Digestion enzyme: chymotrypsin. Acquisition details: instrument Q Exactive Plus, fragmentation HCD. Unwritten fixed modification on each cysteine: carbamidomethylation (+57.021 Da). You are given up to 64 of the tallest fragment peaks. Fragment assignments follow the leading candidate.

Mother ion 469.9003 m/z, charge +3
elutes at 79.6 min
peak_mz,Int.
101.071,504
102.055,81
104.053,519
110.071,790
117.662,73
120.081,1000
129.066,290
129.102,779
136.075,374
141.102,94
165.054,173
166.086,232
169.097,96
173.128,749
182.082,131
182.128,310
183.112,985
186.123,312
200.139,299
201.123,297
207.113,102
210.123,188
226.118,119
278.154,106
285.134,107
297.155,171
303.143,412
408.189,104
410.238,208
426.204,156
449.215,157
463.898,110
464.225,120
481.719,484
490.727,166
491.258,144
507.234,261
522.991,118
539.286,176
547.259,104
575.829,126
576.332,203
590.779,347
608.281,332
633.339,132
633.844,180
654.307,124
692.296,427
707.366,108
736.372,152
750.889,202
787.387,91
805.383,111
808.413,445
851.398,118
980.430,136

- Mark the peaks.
  a1 (101.071), imm H (110.071), imm F (120.081), y1 (166.086), SL-CO internal (173.128), SL-H2O internal (183.112), a2 (200.139), SL internal (201.123), b2-H2O (210.123), y2-H2O (285.134), b3-H2O (297.155), y2 (303.143), b4-H2O (410.238), y7 2+ (426.204), p-H2O 3+ (463.898), p-NH3 3+ (464.225), y8-H2O 2+ (481.719), y8 2+ (490.727), y4 (507.234), b5-H2O (539.286), y9 2+ (547.259), y10 2+ (590.779), y5 (608.281), b6-H2O (654.307), y6 (736.372), y7 (851.398), y8 (980.430)

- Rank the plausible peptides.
  1. QVSLQ(+0.98)DKTGFHF	firm, 99%

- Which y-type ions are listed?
  y1, y2, y4, y5, y6, y7, y8, y9 and y10.

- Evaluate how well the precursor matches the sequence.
  The calculated m/z is 469.9016, so the error is -2.8 ppm.

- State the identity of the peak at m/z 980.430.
  The ion y8 gives the peak at m/z 980.430; it corresponds to the last 8 residues (QDKTGFHF), charge 1+.

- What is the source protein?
  Chymotrypsinogen B2 (CTRB2, Q6GPI1), residues 48 to 59 (shared; other genes: 2).